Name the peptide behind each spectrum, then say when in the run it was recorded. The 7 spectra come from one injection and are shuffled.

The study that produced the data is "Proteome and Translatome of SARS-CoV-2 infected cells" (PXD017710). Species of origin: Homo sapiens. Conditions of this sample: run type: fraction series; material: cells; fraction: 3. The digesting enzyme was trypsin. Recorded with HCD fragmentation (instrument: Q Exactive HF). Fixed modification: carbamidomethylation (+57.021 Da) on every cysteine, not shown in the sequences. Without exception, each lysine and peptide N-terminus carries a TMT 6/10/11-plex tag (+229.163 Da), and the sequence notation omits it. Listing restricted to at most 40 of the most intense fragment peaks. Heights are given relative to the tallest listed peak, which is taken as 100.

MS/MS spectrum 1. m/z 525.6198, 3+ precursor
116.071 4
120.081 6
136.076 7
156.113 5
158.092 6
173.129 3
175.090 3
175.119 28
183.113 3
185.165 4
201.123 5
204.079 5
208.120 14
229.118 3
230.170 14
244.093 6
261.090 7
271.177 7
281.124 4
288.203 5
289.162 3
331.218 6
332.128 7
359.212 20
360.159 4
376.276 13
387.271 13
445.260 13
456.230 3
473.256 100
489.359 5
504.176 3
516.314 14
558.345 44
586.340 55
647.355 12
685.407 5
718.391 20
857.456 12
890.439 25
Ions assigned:
* 175.119 = y1
* 288.203 = y2
* 387.271 = y3
* 516.314 = y4
* 647.355 = y5
* 718.391 = y6
* 890.439 = y8
* 359.212 = b1
* 473.256 = b2
* 586.340 = b3
* 685.407 = b4
* 857.456 = b6
* 158.092 = y1-NH3
* 271.177 = y2-NH3
* 456.230 = b2-NH3
* 331.218 = a1
* 445.260 = a2
* 558.345 = a3
* 201.123 = internal EV-CO
* 229.118 = internal EV
* 244.093 = internal GDA
* 261.090 = internal ME
* 332.128 = internal AME
* 360.159 = internal MEV
* 230.170 = whole tag
What it could be: {"ENIVGDAMEVLR": "almost certain, 99%"}
Retention time: 112.5 min

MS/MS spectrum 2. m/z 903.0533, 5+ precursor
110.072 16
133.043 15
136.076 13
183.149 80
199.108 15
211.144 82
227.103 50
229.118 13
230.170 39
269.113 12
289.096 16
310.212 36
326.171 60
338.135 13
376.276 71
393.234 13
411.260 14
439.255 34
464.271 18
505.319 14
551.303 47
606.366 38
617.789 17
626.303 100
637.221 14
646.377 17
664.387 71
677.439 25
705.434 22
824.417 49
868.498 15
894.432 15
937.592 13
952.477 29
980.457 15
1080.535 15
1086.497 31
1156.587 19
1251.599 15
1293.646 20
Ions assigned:
* 376.276 = y1
* 505.319 = y2
* 606.366 = y3
* 705.434 = y4
* 868.498 = y5
* 1156.587 = y7
* 1293.646 = y8
* 894.432 = y12++
* 980.457 = y14++
* 1086.497 = y16++
* 393.234 = b1
* 464.271 = b2
* 551.303 = b3
* 664.387 = b4
* 824.417 = b5
* 952.477 = b6
* 1080.535 = b7
* 1251.599 = b9
* 646.377 = b4-H2O
* 183.149 = internal PI-CO
* 199.108 = internal EP-CO
* 211.144 = internal PI
* 227.103 = internal EP
* 229.118 = internal VE
* 289.096 = internal CQ
* 310.212 = internal LVP
* 326.171 = internal VEP
* 439.255 = internal PIVE
* 637.221 = internal PDGDHD
* 110.072 = H immonium
* 133.043 = C(cam) immonium
* 136.076 = Y immonium
* 230.170 = whole tag
What it could be: {"YASICQQNGLVPIVEPEVIPDGDHDLEHCQYVTEK": "almost certain, 99%"}
Retention time: 113.8 min

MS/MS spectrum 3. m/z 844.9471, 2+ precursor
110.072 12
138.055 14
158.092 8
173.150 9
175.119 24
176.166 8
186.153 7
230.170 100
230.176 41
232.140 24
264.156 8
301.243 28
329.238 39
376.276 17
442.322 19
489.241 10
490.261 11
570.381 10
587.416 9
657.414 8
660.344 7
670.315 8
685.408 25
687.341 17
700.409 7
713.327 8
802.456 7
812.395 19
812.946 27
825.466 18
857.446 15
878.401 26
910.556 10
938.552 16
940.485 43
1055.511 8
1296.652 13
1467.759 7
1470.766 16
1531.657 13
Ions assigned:
* 175.119 = y1
* 232.140 = y2
* 489.241 = y5
* 687.341 = y7
* 857.446 = y9
* 329.238 = b1
* 442.322 = b2
* 570.381 = b3
* 685.408 = b4
* 158.092 = y1-NH3
* 670.315 = y7-NH3
* 940.485 = y10-CH4SO
* 1055.511 = y11-CH4SO
* 1296.652 = y13-CH4SO
* 825.466 = b6-CH4SO
* 938.552 = b7-CH4SO
* 301.243 = a1
* 657.414 = a4
* 812.946 = precursor-CH4SO++
* 230.170 = whole tag
What it could be: {"VLQDM(+15.99)GLPTGAEGR": "almost certain, 99%"}
Retention time: 58.1 min

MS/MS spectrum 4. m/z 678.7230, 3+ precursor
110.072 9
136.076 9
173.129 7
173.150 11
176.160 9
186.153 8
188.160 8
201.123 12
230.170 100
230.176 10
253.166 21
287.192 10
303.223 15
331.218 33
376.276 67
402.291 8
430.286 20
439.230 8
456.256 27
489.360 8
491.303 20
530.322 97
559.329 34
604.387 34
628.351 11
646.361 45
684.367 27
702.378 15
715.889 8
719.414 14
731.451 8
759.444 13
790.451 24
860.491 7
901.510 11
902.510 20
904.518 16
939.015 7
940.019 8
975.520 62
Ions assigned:
* 376.276 = y1
* 491.303 = y2
* 604.387 = y3
* 719.414 = y4
* 790.451 = y5
* 530.322 = y7++
* 331.218 = b1
* 430.286 = b2
* 559.329 = b3
* 646.361 = b4
* 759.444 = b5
* 860.491 = b6
* 975.520 = b7
* 715.889 = b11++
* 628.351 = b4-H2O
* 303.223 = a1
* 402.291 = a2
* 731.451 = a5
* 173.129 = internal SI-CO
* 201.123 = internal SI
* 456.256 = internal DIRA
* 230.170 = whole tag
What it could be: {"TVESITDIRADIDK": "almost certain, 99%"}
Retention time: 85.7 min

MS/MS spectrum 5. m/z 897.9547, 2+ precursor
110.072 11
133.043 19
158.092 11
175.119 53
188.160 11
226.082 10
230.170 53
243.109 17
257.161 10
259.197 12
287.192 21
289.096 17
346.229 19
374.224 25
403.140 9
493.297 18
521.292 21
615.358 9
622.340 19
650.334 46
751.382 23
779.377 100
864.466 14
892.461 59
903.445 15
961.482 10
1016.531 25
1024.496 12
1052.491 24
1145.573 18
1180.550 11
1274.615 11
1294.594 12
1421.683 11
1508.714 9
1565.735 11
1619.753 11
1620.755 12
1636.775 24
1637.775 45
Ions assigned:
* 175.119 = y1
* 615.358 = y5
* 903.445 = y7
* 1016.531 = y8
* 1145.573 = y9
* 1274.615 = y10
* 1421.683 = y11
* 1508.714 = y12
* 287.192 = b1
* 374.224 = b2
* 521.292 = b3
* 650.334 = b4
* 779.377 = b5
* 892.461 = b6
* 1052.491 = b7
* 1180.550 = b8
* 1294.594 = b9
* 158.092 = y1-NH3
* 257.161 = y2-NH3
* 259.197 = a1
* 346.229 = a2
* 493.297 = a3
* 622.340 = a4
* 751.382 = a5
* 864.466 = a6
* 1024.496 = a7
* 243.109 = internal QN
* 289.096 = internal CQ
* 403.140 = internal CQN
* 133.043 = C(cam) immonium
* 230.170 = whole tag
What it could be: {"GSFEELCQNQVVR": "almost certain, 99%"}
Retention time: 61.8 min

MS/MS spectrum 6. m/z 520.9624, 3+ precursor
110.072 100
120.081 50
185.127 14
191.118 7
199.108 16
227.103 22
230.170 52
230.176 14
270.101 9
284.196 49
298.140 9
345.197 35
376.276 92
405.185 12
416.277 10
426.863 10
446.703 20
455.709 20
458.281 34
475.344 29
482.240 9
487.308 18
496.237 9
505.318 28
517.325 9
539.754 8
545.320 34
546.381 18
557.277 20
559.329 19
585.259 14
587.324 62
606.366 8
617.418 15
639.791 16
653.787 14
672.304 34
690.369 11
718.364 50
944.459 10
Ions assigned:
* 376.276 = y1
* 475.344 = y2
* 546.381 = y3
* 617.418 = y4
* 458.281 = b2
* 587.324 = b3
* 718.364 = b4
* 944.459 = b6
* 559.329 = a3
* 690.369 = a4
* 298.140 = internal PEA
* 230.170 = whole tag
What it could be: {"IDEMPEAAVK": "almost certain, 98%"}
Retention time: 71.9 min

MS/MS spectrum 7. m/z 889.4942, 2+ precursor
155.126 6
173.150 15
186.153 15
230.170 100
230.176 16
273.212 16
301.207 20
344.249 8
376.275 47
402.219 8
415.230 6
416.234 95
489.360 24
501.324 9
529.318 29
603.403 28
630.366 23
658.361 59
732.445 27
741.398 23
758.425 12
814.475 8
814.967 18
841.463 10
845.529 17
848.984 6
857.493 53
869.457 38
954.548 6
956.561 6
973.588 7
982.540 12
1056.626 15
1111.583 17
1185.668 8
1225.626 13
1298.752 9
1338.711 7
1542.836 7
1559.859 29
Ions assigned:
* 376.275 = y1
* 489.360 = y2
* 603.403 = y3
* 732.445 = y4
* 845.529 = y5
* 973.588 = y6
* 301.207 = b1
* 416.234 = b2
* 529.318 = b3
* 658.361 = b4
* 956.561 = y6-NH3
* 1056.626 = y7-CH4SO
* 1185.668 = y8-CH4SO
* 1298.752 = y9-CH4SO
* 741.398 = b5-CH4SO
* 869.457 = b6-CH4SO
* 982.540 = b7-CH4SO
* 1111.583 = b8-CH4SO
* 1225.626 = b9-CH4SO
* 1338.711 = b10-CH4SO
* 273.212 = a1
* 501.324 = a3
* 630.366 = a4
* 857.493 = precursor-CH4SO++
* 230.170 = whole tag
What it could be: {"ADLEM(+15.99)QIENLK": "almost certain, 99%"}
Retention time: 95.0 min